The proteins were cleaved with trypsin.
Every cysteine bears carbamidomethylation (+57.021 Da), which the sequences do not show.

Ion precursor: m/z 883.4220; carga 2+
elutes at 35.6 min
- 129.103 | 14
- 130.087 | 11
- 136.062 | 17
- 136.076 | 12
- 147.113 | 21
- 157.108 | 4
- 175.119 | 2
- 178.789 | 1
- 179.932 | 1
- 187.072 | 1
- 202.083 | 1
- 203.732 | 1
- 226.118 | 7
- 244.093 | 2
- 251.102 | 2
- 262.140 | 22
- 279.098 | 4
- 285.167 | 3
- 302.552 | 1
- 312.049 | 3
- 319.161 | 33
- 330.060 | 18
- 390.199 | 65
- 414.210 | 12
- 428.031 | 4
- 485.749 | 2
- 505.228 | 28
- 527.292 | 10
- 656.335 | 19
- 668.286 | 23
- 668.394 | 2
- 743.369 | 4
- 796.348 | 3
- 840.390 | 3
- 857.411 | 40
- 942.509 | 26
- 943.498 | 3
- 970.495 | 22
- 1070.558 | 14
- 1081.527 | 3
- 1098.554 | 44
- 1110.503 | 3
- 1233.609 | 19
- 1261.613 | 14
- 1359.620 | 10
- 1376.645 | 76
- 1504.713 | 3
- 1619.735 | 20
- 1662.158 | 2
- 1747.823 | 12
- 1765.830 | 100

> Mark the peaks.
147.11 -> y1 | 262.14 -> y2 | 319.16 -> y3 | 390.20 -> y4 | 505.23 -> y5 | 668.29 -> y6 | 796.35 -> y7 | 1110.50 -> y10 | 285.17 -> b2 | 414.21 -> b3 | 527.29 -> b4 | 656.34 -> b5 | 743.37 -> b6 | 857.41 -> b7 | 970.50 -> b8 | 485.75 -> b8^2+ | 1098.55 -> b9 | 1261.61 -> b10 | 1376.65 -> b11 | 1504.71 -> b13 | 1619.74 -> b14 | 129.10 -> y1-H2O | 130.09 -> y1-NH3 | 840.39 -> b7-NH3 | 1081.53 -> b9-NH3 | 1359.62 -> b11-NH3 | 1070.56 -> a9 | 1765.83 -> precursor | 187.07 -> DA internal | 202.08 -> SN internal | 244.09 -> DAG internal | 251.10 -> YD-CO internal | 279.10 -> YD internal | 136.08 -> immonium Y

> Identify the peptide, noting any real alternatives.
RQEIESNLQYDAGDK, 99%